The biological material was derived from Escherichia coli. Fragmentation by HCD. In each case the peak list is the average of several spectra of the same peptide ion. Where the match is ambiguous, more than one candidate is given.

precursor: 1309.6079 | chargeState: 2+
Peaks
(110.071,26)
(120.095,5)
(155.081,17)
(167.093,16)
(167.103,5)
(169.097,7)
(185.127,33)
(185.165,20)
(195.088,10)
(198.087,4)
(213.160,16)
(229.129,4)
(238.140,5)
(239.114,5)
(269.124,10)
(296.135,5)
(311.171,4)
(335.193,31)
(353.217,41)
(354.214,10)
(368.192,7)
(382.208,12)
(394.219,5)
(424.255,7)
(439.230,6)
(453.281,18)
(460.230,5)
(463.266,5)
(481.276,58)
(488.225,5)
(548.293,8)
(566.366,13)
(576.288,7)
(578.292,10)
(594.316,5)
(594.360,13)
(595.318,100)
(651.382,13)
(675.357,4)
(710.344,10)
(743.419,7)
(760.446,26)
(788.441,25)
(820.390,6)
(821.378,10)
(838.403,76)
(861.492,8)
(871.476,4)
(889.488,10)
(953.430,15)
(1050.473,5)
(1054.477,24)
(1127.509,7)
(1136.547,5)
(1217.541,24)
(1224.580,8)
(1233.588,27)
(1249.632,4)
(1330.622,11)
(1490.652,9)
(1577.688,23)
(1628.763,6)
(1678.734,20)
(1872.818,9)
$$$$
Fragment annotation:
m/z 110.07: imm(H)
m/z 185.17: a2+
m/z 213.16: b2+
Possible identities:
#1 LVAM(+57.02)GGIGHTSC(+57.02)LYTDQDNQPAR(+57.02) (confidence 0.40)
#2 LVAMGGIGH(+57.02)TSC(+57.02)LYTDQDNQPAR(+57.02) (confidence 0.15)
#3 something unlisted (confidence 0.45)